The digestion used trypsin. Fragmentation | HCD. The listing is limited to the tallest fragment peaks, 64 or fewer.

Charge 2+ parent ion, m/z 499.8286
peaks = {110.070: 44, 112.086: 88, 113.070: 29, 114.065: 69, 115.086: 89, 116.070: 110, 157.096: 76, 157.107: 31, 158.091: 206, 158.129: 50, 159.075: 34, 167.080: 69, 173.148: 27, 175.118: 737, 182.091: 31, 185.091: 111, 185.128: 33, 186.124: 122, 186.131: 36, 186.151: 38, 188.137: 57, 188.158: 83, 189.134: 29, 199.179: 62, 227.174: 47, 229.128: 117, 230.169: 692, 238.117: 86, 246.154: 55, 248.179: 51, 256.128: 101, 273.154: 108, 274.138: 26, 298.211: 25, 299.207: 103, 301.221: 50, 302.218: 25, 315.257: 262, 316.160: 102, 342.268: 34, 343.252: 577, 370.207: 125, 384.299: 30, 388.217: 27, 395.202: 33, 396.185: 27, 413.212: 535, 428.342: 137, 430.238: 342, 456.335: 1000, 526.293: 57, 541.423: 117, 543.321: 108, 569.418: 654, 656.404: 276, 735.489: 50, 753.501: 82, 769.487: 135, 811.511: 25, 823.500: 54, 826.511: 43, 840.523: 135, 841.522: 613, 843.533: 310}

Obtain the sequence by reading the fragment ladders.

From precursor m/z 499.8286 and charge 2+, the neutral mass comes to 997.643 Da.

The y series goes from the C-terminus, and its starting value is water plus a proton (19.018):
y1 175.118: +156.100 = R
y2 246.154: +71.036 = A
y4 430.238: +184.084 = a mass that would fit P + S
y5 543.321: +113.083 = L/I
y6 656.404: +113.083 = L/I
Delta (MH+ - last y): 342.25 = L/I with the terminal +229.16

b series from the N-terminal end, starting value H+ (1.007):
b1 343.252: +342.245 = L/I with the terminal +229.16
b2 456.335: +113.083 = L/I
b3 569.418: +113.083 = L/I
b5 753.501: +184.083 = a mass that would fit P + S
From the final b ion to the whole peptide (MH+ minus water): 227.14 = a mass that would fit A + R, or L/I + N, or Q + V

Putting the steps together: (tmt)-LLL[184.083]AR. This is not a full sequence. L is written for L/I.

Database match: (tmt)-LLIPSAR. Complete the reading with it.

184.083 Da is PS, whose residues add up to 184.085.
The whole peptide comes to 997.649 Da, against 997.643 measured.

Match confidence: fairly high
What each peak is:
* 456.34 = b2
* 175.12 = y1
* 230.17 = tag ion
* 569.42 = b3
* 343.25 = b1
* 413.21 = y4-NH3
* 430.24 = y4
* 656.40 = y6
* 315.26 = a1
* 158.09 = y1-NH3
* 428.34 = a2
* 229.13 = y2-NH3
* 541.42 = a3
* 185.09 = int. PS
* 543.32 = y5
* 316.16 = y3-NH3
* 256.13 = int. PSA
* 112.09 = Imm-R-NH3
* 238.12 = int. PSA-H2O
* 753.50 = b5
* 157.10 = int. PS-CO
* 167.08 = int. PS-H2O
* 199.18 = int. LI-CO
* 526.29 = y5-NH3
* 246.15 = y2
* 735.49 = b5-H2O
* 227.17 = int. LI
* 159.08 = int. SA
* 157.11 = y1-H2O